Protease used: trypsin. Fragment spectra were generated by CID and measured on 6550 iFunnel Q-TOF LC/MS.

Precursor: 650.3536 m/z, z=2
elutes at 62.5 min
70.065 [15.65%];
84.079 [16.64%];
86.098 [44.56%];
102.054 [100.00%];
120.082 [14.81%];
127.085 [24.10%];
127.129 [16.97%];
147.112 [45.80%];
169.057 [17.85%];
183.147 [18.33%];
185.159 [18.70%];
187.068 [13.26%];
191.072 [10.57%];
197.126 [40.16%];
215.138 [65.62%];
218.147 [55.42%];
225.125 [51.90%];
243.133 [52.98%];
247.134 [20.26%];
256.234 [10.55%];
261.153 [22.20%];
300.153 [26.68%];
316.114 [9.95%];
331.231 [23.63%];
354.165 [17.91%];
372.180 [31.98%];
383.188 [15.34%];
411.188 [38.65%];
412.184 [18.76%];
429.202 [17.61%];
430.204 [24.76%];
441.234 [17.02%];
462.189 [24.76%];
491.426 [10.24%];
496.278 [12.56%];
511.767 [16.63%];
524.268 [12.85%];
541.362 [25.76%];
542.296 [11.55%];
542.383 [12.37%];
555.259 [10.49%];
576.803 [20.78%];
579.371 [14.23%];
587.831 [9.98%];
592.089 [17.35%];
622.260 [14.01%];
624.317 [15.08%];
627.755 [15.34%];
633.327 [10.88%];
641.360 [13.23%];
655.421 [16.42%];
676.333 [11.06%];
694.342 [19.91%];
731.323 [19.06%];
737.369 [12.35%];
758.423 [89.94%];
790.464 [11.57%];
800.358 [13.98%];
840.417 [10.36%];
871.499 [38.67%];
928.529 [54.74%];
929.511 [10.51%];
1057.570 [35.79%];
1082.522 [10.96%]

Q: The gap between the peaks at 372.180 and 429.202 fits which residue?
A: The match is glycine (G): gap 57.022, residue mass 57.021.

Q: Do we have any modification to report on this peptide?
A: No, none to report.

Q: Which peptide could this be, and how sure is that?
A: ELEGLCNPIIAK (confident, 99%)

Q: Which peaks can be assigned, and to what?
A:
  147.112 y1
  218.147 y2
  331.231 y3
  541.362 y5
  655.421 y6
  758.423 y7
  871.499 y8
  928.529 y9
  1057.570 y10
  243.133 b2
  372.180 b3
  429.202 b4
  225.125 b2-H2O
  354.165 b3-H2O
  411.188 b4-H2O
  524.268 b5-H2O
  102.054 a1
  215.138 a2
  641.360 prec-H2O 2+
  300.153 internal LEG
  70.065 immonium P
  86.098 immonium L/I